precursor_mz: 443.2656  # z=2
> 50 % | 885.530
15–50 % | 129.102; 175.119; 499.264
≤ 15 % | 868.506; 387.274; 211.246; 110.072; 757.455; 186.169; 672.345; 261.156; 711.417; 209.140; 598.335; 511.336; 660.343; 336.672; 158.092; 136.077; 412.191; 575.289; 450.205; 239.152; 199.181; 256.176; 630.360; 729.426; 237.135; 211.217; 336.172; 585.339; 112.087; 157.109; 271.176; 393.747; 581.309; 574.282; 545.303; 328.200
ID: RVQDVIR [very high]
Mods: none
Molecular formula: C37H68N14O11
Theoretical neutral mass: 884.5192 Da
Error: -2.9 ppm
Bonds covered: 5 of 6
Species: Bacillus subtilis
Measured neutral mass: 884.517 Da
Order not shown by the fragments: Q3-D4
Peaks accounted for:
885.530 parent
175.119 y1
499.264 b4
387.274 y3
711.417 b6
598.335 b5
158.092 y1-NH3
239.152 b2-NH3
256.176 b2
630.360 y5
729.426 y6
112.087 Imm-R-NH3
157.109 y1-H2O
271.176 y2-NH3
581.309 b5-NH3

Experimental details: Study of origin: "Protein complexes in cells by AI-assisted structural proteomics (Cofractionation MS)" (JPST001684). Organism of origin: Bacillus subtilis subsp. subtilis str. 168. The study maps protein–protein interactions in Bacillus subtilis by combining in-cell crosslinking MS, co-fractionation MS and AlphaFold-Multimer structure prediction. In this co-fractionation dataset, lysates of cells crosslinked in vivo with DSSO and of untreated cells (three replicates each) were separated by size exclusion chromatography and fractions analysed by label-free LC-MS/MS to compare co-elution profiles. Enzymatic digestion was performed using trypsin. Mass spectrometer used: Q Exactive.